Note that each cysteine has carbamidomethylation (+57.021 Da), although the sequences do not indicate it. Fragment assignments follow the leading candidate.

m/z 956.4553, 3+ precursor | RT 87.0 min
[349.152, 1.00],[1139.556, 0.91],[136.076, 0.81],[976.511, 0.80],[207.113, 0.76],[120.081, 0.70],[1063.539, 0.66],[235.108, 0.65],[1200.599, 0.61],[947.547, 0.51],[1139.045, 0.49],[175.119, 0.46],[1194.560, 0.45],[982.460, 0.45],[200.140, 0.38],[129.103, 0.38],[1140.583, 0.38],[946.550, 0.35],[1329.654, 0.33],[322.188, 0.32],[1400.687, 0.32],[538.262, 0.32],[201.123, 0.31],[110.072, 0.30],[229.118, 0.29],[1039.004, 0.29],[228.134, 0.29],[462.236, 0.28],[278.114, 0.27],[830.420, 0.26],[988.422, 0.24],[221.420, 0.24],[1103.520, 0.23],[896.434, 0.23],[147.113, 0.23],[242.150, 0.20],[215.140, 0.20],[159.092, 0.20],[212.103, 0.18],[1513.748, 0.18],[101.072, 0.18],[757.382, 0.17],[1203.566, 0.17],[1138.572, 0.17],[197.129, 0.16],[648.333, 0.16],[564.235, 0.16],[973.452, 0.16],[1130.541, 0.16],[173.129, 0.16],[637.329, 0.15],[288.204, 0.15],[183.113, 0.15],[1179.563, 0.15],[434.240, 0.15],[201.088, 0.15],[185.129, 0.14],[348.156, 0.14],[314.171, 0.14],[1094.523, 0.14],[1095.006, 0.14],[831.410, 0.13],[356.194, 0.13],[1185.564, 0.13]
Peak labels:
b3+ 349.152
y20++ iso1 1139.556
imm. Y 136.076
y8+ 976.511
a2+ 207.113
imm. F 120.081
y9+ 1063.539
b2+ 235.108
y10+ 1200.599
y20++ 1139.045
y1+ 175.119
y21-NH3++ 1194.560
y17++ 982.460
int. NL-CO 200.140
y11+ 1329.654
y2+ 322.188
y12+ 1400.687
y4+ 538.262
int. DL-CO 201.123
imm. H 110.072
int. DL 229.118
y18++ 1039.004
int. NL 228.134
b4+ 462.236
int. YN 278.114
y19++ 1103.520
y15++ 896.434
int. LQ 242.150
y13+ 1513.748
imm. Q 101.072
y13++ 757.382
y17-H2O++ 973.452
y20-NH3++ 1130.541
y5+ 637.329
a4+ 434.240
int. AE 201.088
int. LA 185.129
int. AEL 314.171
y19-H2O++ 1094.523
y19-NH3++ 1095.006
int. NLQ 356.194
Possible identities:
1) AYNLQAELGDYDLAEHSPELVSEFR isolated at M+1 (prob. 75%)
2) AYNLQ[+0.9840]AELGDYDLAEHSPELVSEFR (prob. 15%)

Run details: Species: Homo sapiens. Experimental condition: material: liver tissue; method: LC-MS/MS, Q Exactive HF. Note that fragmentation was by HCD.